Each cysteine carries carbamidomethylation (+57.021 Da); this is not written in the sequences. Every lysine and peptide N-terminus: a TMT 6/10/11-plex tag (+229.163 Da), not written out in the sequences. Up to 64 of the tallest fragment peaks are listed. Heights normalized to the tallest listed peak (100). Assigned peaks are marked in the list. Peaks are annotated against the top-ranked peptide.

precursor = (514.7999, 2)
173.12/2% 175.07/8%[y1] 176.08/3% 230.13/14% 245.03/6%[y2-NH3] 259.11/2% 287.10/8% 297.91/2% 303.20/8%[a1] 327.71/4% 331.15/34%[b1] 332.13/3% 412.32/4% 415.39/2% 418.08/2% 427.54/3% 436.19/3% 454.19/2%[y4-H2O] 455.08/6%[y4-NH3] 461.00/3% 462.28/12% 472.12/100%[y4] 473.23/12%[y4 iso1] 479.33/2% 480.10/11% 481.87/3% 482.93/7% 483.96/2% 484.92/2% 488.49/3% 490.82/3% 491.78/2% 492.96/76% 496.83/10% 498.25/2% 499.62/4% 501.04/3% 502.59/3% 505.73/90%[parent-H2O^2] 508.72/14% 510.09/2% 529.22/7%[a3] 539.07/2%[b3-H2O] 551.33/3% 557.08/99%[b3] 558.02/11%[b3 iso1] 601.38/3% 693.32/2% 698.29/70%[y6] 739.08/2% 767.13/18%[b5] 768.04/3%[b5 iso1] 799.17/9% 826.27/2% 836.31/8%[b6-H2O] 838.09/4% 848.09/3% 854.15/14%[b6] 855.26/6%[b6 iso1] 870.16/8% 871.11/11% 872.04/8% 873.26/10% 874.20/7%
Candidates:
  TPEPLSR	0.95
Molecular formula: C42[13C]4H78N11[15N]O14; Calculated mass: 1027.5865 Da; Error: -1.2 ppm; Source protein: Protein HID1 (Hid1, Q8R1F6); Organism: Mus musculus; Neutral mass: 1027.585 Da; Residues the ladder does not order: P2-E3, P4-L5

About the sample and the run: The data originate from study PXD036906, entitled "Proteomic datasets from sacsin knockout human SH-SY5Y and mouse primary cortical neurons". The sample analysed here came from Mus musculus. Digest: trypsin. Fragmentation type: CID. Fragment tolerance: 0.5 m/z.